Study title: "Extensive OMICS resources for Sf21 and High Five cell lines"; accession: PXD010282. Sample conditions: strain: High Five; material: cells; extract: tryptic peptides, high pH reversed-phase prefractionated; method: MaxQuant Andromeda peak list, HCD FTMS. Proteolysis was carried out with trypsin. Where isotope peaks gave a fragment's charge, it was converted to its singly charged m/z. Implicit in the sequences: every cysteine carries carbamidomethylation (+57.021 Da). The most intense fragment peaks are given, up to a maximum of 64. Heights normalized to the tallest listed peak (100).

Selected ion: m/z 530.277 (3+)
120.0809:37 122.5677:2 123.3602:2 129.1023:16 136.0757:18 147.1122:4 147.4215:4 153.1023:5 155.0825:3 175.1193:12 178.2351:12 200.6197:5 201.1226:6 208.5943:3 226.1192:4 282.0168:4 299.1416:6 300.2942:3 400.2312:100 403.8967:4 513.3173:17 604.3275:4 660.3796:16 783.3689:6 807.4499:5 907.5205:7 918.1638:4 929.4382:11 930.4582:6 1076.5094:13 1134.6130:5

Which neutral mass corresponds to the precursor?
1587.809 Da = 3 × (m/z − 1.00728).

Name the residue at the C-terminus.
The residue is arginine (R).

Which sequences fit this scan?
YYKPTEFFIPQR (firm, 99%)

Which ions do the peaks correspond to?
Imm-F = 120.0809, Imm-Y = 136.0757, y1 = 175.1193, y3++ = 200.6197, int PQ = 226.1192, a2 = 299.1416, y3 = 400.2312, y4 = 513.3173, y5 = 660.3796, y6 = 807.4499, b7 = 929.4382, b8 = 1076.5094, y9 = 1134.6130

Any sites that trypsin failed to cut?
No missed cleavages.

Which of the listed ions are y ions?
y1, y3, y4, y5, y6 and y9.

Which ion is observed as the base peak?
m/z 400.2312 is identified as y3, representing the last 3 residues (PQR), charge 1+.